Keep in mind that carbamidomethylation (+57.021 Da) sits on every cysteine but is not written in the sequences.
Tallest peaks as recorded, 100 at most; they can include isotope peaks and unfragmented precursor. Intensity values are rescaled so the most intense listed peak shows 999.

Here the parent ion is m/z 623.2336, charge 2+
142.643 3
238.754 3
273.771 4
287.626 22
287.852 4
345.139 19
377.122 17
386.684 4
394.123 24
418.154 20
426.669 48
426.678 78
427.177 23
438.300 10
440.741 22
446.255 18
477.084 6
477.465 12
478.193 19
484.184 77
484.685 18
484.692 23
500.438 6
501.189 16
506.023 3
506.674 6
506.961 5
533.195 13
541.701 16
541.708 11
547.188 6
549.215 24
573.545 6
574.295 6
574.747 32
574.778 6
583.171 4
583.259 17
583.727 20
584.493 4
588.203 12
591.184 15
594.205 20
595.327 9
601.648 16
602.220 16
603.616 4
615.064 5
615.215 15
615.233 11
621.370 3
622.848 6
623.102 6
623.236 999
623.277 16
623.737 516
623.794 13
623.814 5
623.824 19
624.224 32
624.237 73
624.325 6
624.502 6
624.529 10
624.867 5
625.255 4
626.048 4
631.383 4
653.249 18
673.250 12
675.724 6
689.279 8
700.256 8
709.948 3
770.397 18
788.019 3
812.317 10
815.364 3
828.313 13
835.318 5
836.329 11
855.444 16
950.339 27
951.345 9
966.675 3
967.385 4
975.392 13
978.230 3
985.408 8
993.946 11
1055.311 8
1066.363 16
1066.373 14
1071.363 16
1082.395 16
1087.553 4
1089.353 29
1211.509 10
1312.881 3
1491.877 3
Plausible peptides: {"YDDYDRY(ph)R": "secure"}
PTMs: phosphorylation on Y7 | Chemical formula: C51H69N14O21P | Monoisotopic mass: 1244.4499 Da | Mass error: +2.2 ppm | Intensity explained: 67% | Observed mass: 1244.453 Da | Order taken from the database: D5-R6
Ion assignments:
345.139	y4^2
394.123	b3
418.154	y2
426.678	y5^2
427.177	y5^2 M+1
484.184	y6^2
484.685	y6^2 M+1
533.195	y7-17^2
541.701	y7^2
623.236	parent^2
623.737	parent^2 M+1
689.279	y4
828.313	b6
835.318	y5-17
950.339	y6-17
951.345	y6-17 M+1
967.385	y6
1071.363	b7
1082.395	y7

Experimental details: Derived from Homo sapiens. Experimental condition: strain: HEK293T; material: cell lysate; extract: TiO2 phosphopeptide enrichment. The peptides come from proteins digested with trypsin.